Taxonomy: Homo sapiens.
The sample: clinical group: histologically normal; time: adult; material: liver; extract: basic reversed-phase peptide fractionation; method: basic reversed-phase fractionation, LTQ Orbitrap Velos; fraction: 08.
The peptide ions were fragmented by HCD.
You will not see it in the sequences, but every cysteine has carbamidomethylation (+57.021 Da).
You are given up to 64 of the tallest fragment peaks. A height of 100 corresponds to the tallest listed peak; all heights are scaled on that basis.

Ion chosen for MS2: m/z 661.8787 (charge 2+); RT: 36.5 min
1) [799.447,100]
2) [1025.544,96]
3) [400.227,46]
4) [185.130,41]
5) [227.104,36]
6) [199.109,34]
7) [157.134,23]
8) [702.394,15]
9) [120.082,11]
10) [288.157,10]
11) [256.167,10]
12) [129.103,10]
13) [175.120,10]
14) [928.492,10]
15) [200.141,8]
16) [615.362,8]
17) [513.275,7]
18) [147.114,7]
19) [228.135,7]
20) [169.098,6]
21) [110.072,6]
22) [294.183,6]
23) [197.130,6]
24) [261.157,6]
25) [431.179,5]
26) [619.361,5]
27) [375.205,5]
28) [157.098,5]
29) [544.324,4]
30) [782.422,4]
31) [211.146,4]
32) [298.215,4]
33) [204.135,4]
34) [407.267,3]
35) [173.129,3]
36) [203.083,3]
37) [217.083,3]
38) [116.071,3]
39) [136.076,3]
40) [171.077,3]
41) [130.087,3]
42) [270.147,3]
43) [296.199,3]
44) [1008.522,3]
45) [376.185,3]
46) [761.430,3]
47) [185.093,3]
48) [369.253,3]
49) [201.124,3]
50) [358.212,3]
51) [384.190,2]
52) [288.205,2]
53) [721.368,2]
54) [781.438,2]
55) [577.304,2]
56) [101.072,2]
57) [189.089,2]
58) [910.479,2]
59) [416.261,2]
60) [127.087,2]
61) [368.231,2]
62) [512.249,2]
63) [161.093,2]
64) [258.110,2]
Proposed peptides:
* ALIPEPSAQQLR (high, 99%)
PTMs: none | Chemical formula: C58H99N17O18 | Monoisotopic mass: 1321.7354 Da | Source protein: Apolipoprotein B-100 (APOB, P04114) | Order not fixed by the main ion series: A1-L2
Annotated peaks:
imm Q	101.072
PS-CO internal	157.098
a_2	157.134
y_1	175.120
PS internal	185.093
b_2	185.130
PE-CO internal	199.109
IP internal	211.146
PE internal	227.104
y_2	288.205
b_3	298.215
PSAQ internal	384.190
y_7++	400.227
y_3	416.261
PSAQQ internal	512.249
y_9++	513.275
y_4	544.324
y_5	615.362
y_6	702.394
b_8-H2O	761.430
y_7-H2O	781.438
y_7-NH3	782.422
y_7	799.447
y_8-H2O	910.479
y_8	928.492
y_9-NH3	1008.522
y_9	1025.544